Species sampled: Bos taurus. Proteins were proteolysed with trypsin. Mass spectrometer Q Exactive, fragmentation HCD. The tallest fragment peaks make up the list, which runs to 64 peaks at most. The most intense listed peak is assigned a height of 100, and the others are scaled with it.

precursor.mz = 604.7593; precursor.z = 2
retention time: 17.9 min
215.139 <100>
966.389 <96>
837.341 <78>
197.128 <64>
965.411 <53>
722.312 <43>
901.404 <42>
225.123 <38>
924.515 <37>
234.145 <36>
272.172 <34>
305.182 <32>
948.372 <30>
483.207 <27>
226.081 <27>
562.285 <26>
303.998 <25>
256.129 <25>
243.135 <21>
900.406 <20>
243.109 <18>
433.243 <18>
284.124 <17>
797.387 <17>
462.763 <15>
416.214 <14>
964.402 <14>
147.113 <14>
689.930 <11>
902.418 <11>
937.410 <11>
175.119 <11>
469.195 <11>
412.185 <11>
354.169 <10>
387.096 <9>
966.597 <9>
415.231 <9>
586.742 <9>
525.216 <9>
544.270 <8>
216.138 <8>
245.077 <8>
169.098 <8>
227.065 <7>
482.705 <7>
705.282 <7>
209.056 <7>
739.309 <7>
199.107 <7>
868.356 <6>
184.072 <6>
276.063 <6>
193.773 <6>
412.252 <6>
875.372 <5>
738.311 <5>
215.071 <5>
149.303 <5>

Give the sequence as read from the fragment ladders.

The precursor sits at m/z 604.7593 with charge 2+, so the neutral mass is 1207.504 Da.

From the C-terminus, the y series, with water plus one proton (19.018) as its origin:
y1 147.113: +128.095 = K
y2 234.145: +87.032 = S
y3 305.182: +71.037 = A
y4 433.243: +128.061 = Q
y5 562.285: +129.042 = E
y6 722.312: +160.027 = C(+57.02)
y7 837.341: +115.029 = D
y8 966.389: +129.048 = E
Remainder from the last y ion to MH+: 242.12 = a mass that would fit E + L/I, or K + N

The steps fix [242.12]EDC(+57.02)EQASK, where a mass stands for residues that they leave open.

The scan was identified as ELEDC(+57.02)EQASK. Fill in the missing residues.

242.12 Da is EL, whose residues add up to 242.127.
Peptide mass: 1207.503 Da (calculated).

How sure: confident
Annotated peaks:
m/z 147.11: y1
m/z 234.15: y2
m/z 305.18: y3
m/z 433.24: y4
m/z 562.29: y5
m/z 722.31: y6
m/z 837.34: y7
m/z 966.39: y8
m/z 243.14: b2
m/z 216.14: y2-H2O
m/z 415.23: y4-H2O
m/z 416.21: y4-NH3
m/z 544.27: y5-H2O
m/z 705.28: y6-NH3
m/z 948.37: y8-H2O
m/z 225.12: b2-H2O
m/z 354.17: b3-H2O
m/z 469.20: b4-H2O
m/z 215.14: a2
m/z 227.07: internal ED-H2O
m/z 245.08: internal ED
m/z 276.06: internal DC(+57.02)